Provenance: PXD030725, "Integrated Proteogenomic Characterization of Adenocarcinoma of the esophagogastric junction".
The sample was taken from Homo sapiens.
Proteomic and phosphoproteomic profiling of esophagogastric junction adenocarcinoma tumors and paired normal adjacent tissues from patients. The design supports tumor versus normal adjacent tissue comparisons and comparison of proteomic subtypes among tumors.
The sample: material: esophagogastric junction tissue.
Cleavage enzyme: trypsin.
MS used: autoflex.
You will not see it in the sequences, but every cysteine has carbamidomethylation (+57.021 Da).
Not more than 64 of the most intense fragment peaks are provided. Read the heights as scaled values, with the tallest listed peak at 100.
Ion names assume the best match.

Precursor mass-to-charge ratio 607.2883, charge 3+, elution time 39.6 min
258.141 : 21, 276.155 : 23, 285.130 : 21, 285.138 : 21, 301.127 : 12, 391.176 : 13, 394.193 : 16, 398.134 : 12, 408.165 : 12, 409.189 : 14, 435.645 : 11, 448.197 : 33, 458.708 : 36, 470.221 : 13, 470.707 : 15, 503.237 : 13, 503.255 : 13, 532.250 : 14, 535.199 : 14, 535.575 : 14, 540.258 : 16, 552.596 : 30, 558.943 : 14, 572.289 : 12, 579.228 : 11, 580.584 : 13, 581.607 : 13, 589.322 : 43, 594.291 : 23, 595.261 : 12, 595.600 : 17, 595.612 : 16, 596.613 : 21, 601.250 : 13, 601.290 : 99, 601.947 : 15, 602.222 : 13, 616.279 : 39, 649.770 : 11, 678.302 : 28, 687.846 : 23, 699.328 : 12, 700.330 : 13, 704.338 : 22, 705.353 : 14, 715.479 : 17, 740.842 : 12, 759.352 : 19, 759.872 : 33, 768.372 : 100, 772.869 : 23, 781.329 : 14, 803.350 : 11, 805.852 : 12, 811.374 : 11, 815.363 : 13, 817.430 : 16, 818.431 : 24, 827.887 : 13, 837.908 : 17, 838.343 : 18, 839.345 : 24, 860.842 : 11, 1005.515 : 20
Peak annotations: y2-H2O = 258.14, y2 = 276.16, b2 = 285.14, internal HY = 301.13, y3 = 391.18, b3 = 448.20, b7++ = 458.71, y9++ = 503.26, y5-NH3 = 572.29, b4 = 579.23, y5 = 589.32, p-H2O+++ = 601.29, b10++ = 616.28, b5 = 678.30, y6 = 704.34, y13-NH3++ = 759.87, y13++ = 768.37, b13++ = 772.87, b6 = 815.36, y7 = 817.43, y14-H2O++ = 827.89, y9 = 1005.52
Proposed peptides:
- FHYMVHTSLDVVDEK 0.99
Mods: none
Molecular formula: C82H122N20O25S
Monoisotopic mass: 1818.8611 Da
Error: -9.9 ppm
Backbone bonds with an ion: 11 of 14
Source protein: Trafficking protein particle complex subunit 2-like protein (TRAPPC2L, Q9UL33)
Residues: 28-42
Measured neutral mass: 1818.843 Da
Order not shown by the fragments: F1-H2, E14-K15